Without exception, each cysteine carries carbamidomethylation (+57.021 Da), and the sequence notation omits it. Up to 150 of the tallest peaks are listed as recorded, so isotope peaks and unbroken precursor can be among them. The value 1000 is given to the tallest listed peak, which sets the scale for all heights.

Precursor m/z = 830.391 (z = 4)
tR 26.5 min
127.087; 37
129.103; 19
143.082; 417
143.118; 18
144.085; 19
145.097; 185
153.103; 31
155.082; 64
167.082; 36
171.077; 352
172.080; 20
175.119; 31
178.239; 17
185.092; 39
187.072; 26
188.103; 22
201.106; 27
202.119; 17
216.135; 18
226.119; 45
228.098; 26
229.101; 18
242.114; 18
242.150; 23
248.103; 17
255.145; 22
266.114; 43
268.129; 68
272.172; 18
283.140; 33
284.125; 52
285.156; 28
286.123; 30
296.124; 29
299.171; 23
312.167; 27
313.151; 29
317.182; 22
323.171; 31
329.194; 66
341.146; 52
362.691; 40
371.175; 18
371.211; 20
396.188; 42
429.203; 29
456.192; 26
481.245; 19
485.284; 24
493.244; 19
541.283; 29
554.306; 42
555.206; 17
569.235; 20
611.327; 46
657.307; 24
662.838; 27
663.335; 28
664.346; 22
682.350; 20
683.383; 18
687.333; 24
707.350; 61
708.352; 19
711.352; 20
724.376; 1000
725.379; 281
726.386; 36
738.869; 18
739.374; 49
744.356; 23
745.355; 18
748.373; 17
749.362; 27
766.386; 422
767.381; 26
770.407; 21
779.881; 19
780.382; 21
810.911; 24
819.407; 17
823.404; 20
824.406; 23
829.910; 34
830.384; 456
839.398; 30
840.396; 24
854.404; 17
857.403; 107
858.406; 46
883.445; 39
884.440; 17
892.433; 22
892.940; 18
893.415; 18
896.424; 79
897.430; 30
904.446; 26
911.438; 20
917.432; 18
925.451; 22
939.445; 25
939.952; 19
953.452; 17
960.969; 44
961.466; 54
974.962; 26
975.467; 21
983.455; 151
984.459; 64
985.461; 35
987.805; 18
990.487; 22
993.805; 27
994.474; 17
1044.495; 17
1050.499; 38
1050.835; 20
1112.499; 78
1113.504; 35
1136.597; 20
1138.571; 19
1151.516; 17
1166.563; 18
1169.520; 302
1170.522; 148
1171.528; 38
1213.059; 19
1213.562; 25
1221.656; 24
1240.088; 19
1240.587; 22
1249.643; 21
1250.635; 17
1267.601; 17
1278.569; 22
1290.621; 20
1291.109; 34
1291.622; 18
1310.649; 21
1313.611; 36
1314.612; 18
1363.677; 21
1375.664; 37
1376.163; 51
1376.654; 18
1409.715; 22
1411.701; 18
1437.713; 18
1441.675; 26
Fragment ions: 175.119 [y_1 +R], 272.172 [y_2 +P], 329.194 [y_3 +G], 554.306 [y_5 +PQ], 611.327 [y_6 +G], 724.376 [y_7 +P[+15.9949]], 362.691 [y_7^2], 839.398 [y_8 +D], 896.424 [y_9 +G], 983.455 [y_10 +S], 1112.499 [y_11 +E], 1169.520 [y_12 +G], 1240.088 [y_27^2], 1375.664 [y_30^2 +GLT], 171.077 [b_2 +GP[+15.9949]], 284.125 [b_3 +P[+15.9949]], 341.146 [b_4 +G], 569.235 [b_6 +PM], 1166.563 [b_12], 255.145 [y_2-NH3], 312.167 [y_3-NH3], 707.350 [y_7-NH3], 1151.516 [y_12-H2O], 266.114 [b_3-H2O], 143.082 [a_2], 313.151 [a_4], 1138.571 [a_12], 127.087 [int. GP-CO], 155.082 [int. GP], 187.072 [int. GE], 201.106 [int. PM-CO], 226.119 [int. PQ], 228.098 [int. GGP[+15.9949]], 229.101 [int. PM], 268.129 [int. P[+15.9949]GP], 283.140 [int. GPQ], 286.123 [int. GPM], 396.188 [int. P[+15.9949]GPQ], 456.192 [int. P[+15.9949]GPMG], 144.085 [a_2 13C], 172.080 [b_2 13C], 708.352 [y_7-NH3 13C], 725.379 [y_7 13C], 726.386 [y_7 13C2], 840.396 [y_8 13C], 897.430 [y_9 13C], 984.459 [y_10 13C], 985.461 [y_10 13C2], 1113.504 [y_11 13C], 1170.522 [y_12 13C], 1171.528 [y_12 13C2], 1240.587 [y_27^2 13C], 1376.163 [y_30^2 13C], 1376.654 [y_30^2 13C2]
Match: GP[+15.9949]P[+15.9949]GPMGLTGRP[+15.9949]GP[+15.9949]VGGP[+15.9949]GSSGAKGESGDP[+15.9949]GPQGPR
Probability: 65%

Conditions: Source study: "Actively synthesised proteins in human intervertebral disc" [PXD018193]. Species sampled: Homo sapiens. Sample details: material: nucleus pulposus; clinical group: adolescent idiopathic scoliosis (young, non-degenerated); treatment: ex vivo explant culture with heavy arginine and lysine in hypoxia (1% oxygen); time: 7 days; medium: arginine- and lysine-free alpha-MEM with 10% dialysed FBS, Arg6 and Lys4. Cleaved with trypsin. Acquisition: HCD on Orbitrap Fusion Lumos.